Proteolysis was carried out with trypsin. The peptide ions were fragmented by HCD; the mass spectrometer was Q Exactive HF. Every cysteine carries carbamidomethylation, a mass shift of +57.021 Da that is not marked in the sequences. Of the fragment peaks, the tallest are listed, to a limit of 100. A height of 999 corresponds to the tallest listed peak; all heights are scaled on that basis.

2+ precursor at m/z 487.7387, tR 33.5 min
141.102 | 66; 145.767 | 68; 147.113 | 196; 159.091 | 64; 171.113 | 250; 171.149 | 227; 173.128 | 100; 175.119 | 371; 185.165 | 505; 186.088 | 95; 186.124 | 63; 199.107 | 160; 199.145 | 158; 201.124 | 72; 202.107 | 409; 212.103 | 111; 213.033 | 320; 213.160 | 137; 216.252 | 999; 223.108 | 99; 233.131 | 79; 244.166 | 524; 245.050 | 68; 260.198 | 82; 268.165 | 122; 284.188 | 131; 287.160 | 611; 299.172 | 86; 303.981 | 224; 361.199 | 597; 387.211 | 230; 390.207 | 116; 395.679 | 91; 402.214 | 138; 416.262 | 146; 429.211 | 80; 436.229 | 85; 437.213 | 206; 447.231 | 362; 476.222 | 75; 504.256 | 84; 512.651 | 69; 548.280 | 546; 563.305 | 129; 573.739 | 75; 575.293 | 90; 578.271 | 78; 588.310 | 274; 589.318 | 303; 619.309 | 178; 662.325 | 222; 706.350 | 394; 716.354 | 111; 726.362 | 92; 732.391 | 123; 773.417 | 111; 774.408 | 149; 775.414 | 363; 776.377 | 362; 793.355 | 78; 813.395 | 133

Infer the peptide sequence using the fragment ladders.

Precursor m/z = 487.7387, charge = 2+, neutral mass = 973.463 Da.

y-ion ladder, read starting at the C-terminus, from H2O plus a proton (19.018):
y1 175.119: +156.101 = R
y2 361.199: +186.080 = W
y3 476.222: +115.023 = D
y4 575.293: +99.071 = V
y5 662.325: +87.032 = S
y6 776.377: +114.052 = N
From the last y ion to the whole peptide (MH+): 198.09 = possibly P + T

Result: (198.09 Da)NSVDWR, incomplete where a mass is shown.

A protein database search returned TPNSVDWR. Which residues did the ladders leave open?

Gap 198.09 -> TP (198.100)
The whole peptide comes to 973.462 Da, against 973.463 measured.

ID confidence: 99%
Matched peaks: 159.091 (imm. W), 171.113 (a2), 175.119 (y1), 199.107 (b2), 361.199 (y2), 437.213 (y7^2+), 476.222 (y3), 575.293 (y4), 662.325 (y5), 776.377 (y6)